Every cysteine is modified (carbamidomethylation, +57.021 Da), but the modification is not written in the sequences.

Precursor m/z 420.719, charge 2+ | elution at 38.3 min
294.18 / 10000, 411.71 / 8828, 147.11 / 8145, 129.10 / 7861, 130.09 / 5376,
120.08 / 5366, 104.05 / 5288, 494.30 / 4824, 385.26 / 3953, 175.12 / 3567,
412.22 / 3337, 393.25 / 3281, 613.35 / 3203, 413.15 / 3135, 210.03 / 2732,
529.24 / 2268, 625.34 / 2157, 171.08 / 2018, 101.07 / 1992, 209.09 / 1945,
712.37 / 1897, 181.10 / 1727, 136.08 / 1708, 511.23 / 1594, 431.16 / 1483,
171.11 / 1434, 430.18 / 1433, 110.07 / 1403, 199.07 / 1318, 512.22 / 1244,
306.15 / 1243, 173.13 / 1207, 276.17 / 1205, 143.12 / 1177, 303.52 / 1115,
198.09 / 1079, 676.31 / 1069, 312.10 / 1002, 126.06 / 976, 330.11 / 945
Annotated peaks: {"y1 +K": 147.11, "y2 +F": 294.18, "y3 +V": 393.25, "y4 +T": 494.30, "y5 +M": 625.34, "y6 +S": 712.37, "y1-H2O": 129.10, "y1-NH3": 130.09, "y2-H2O": 276.17, "b2-H2O": 198.09, "b2-NH3": 199.07, "b3-NH3": 330.11, "b4-H2O": 430.18, "b4-NH3": 431.16, "b5-H2O": 529.24, "b6-H2O": 676.31, "a1": 101.07, "precursor-H2O^2": 411.71, "immonium M": 104.05, "immonium F": 120.08}
Top candidate: QSMTVFK 99%
Explained intensity: 66%
Cleavages seen: 6 of 6
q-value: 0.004
Order not fixed by the main ion series: none

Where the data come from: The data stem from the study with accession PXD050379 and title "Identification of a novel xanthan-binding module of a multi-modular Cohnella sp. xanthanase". Source organism: Cohnella sp. Recorded for this sample: strain: 56 VKM B-36720; genome: JAZDQE000000000; material: culture supernatant (secretome); extract: in-gel tryptic digest. Digestion protease: trypsin. Mass spectrometer Q Exactive HF, fragmentation HCD.